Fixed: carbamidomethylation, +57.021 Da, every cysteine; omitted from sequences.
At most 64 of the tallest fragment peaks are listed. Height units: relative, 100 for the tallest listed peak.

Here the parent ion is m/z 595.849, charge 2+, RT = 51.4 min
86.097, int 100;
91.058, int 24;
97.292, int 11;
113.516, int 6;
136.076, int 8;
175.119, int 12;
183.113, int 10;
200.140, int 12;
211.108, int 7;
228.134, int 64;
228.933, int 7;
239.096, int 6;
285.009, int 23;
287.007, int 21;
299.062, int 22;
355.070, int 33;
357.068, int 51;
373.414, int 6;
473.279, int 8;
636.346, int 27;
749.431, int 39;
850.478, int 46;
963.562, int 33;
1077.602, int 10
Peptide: INLTLYNLAR, probability 99%
Modified residues: none
Elemental formula: C54H91N15O15
Intensity explained: 63%
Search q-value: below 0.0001
Residues whose order the peaks leave open: N7-A9
Assigned peaks: 175.119 (y1); 473.279 (y4); 636.346 (y5); 749.431 (y6); 850.478 (y7); 963.562 (y8); 1077.602 (y9); 228.134 (b2); 211.108 (b2-17); 200.140 (a2); 86.097 (imm. L/I); 136.076 (imm. Y)

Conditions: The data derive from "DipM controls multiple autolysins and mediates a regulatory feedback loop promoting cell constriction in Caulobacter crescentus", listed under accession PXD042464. Species: Caulobacter vibrioides. Recorded for this sample: strain: NA1000 derivative; material: cells; extract: anti-FLAG co-immunoprecipitation after formaldehyde crosslinking. Peptides were generated by digestion with trypsin. Spectra from Q Exactive Plus, fragmentation method HCD.